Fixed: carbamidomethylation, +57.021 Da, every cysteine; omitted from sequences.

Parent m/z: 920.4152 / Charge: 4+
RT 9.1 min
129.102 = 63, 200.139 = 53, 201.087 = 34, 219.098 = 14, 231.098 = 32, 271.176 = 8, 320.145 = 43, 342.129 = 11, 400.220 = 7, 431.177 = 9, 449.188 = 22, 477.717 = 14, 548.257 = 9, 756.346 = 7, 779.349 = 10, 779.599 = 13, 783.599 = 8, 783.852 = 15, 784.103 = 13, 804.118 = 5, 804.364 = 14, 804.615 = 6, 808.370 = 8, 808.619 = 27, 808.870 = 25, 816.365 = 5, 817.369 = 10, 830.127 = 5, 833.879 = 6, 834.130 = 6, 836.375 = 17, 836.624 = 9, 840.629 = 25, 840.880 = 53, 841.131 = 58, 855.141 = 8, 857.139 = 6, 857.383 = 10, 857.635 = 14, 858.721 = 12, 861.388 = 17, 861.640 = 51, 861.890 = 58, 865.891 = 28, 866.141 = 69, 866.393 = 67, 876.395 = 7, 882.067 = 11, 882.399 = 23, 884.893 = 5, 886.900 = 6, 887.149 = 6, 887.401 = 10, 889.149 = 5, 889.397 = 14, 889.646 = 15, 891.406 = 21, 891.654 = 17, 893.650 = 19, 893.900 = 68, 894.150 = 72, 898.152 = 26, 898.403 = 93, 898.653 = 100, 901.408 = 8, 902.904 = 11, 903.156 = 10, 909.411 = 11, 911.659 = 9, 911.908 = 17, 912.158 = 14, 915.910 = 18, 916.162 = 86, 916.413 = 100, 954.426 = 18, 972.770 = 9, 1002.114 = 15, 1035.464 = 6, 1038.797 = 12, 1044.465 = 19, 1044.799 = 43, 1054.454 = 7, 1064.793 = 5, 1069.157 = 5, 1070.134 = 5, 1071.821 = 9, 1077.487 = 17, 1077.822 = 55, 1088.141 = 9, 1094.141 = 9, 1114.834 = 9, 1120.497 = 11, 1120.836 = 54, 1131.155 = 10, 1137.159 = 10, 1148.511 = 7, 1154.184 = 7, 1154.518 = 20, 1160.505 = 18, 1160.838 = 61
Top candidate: AKAEASSGDHPTDTEMKEEQKSNTAGSQSQVETEA (confidence 0.90)
Modified residues: none; Molecular formula: C146H236N44O65S; Calculated monoisotopic mass: 3677.6235 Da; Precursor error: +2.2 ppm; Protein's organism: Homo sapiens
Labelled peaks: y2+ 219.098, y3+ 320.145, y4+ 449.188, y5+ 548.257, y8+ 891.406, y10+ 1035.464, y30+++ 1070.134, y33+++ 1160.505, b2+ 200.139, b3+ 271.176, b4+ 400.220, b9+ 817.369, b10+ 954.426, b10++ 477.717, b25+++ 882.067, b28+++ 972.770, b30+++ 1044.465, b31+++ 1077.487, b32+++ 1120.497, b33+++ 1154.184, y2-H2O+ 201.087, y4-H2O+ 431.177, prec-H2O++++ 915.910, prec-NH3++++ 916.162, b25+++ 13C 882.399, prec-NH3++++ 13C 916.413, b30+++ 13C 1044.799, b31+++ 13C 1077.822, b33+++ 13C 1154.518, y33+++ 13C 1160.838

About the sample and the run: Origin (species): Homo sapiens. Experimental condition: clinical group: histologically normal; time: fetal; material: ovary; extract: basic reversed-phase peptide fractionation; method: basic reversed-phase fractionation, LTQ Orbitrap Velos; fraction: 03. The fragments were produced by HCD.